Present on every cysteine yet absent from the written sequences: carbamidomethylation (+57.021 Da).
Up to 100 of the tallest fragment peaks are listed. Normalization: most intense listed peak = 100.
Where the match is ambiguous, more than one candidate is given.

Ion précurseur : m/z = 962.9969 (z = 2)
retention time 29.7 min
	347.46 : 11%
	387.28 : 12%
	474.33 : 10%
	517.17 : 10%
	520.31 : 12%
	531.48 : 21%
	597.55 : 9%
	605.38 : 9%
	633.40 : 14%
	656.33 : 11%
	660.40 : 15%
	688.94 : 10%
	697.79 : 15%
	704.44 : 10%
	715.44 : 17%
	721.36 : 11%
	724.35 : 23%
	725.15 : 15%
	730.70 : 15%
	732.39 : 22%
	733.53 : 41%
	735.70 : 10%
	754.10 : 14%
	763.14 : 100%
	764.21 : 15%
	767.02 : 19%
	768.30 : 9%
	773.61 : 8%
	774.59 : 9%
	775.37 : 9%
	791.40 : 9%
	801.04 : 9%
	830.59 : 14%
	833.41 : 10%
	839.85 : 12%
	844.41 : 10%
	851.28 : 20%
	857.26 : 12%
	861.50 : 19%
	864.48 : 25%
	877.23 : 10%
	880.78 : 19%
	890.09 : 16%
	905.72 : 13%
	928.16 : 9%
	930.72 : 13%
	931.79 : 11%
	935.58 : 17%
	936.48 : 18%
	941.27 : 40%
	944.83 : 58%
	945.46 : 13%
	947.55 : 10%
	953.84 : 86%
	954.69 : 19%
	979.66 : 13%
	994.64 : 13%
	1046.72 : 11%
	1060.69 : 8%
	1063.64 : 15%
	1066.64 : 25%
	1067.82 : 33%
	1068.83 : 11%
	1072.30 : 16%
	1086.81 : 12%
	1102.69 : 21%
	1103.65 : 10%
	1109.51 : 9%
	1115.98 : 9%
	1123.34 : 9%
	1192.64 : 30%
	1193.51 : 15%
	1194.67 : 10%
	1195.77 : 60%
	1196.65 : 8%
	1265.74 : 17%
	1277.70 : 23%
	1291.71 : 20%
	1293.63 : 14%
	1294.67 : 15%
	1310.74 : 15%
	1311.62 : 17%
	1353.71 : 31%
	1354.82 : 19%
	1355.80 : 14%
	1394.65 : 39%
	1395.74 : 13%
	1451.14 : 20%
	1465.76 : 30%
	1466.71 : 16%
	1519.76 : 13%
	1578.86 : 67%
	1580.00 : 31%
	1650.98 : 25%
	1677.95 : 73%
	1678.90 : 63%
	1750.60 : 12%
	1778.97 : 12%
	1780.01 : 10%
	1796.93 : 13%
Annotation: 763.14 -> y13++, 953.84 -> p-H2O++, 1677.95 -> b15, 1578.86 -> b14, 1678.90 -> b15 iso1, 1195.77 -> y10, 733.53 -> b13++, 1394.65 -> b12, 1580.00 -> b14 iso1, 1465.76 -> b13, 1066.64 -> y9, 1102.69 -> b10, 531.48 -> y5, 1265.74 -> b11, 1466.71 -> b13 iso1, 1310.74 -> y11, 660.40 -> y6, 1395.74 -> b12 iso1, 979.66 -> y8, 1778.97 -> b16, 347.46 -> y3, 474.33 -> a5, 877.23 -> y15++, 1780.01 -> b16 iso1, 1103.65 -> b10 iso1, 1196.65 -> y10 iso1
Leading candidate: TALDTLDESRYEALVTK, probability 0.99
Formula: C83H137N21O31
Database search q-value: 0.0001

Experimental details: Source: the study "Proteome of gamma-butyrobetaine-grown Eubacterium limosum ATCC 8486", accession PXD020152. Organism of origin: Eubacterium limosum. The sample: strain: ATCC 8486; genome: CP019962.1; material: cells; treatment: gamma-butyrobetaine as growth substrate; dose: 50 mM; medium: defined anaerobic low salt medium. For digestion, trypsin was used. The spectra were recorded on Orbitrap Fusion. The fragment scans are low resolution (about ±0.5 m/z).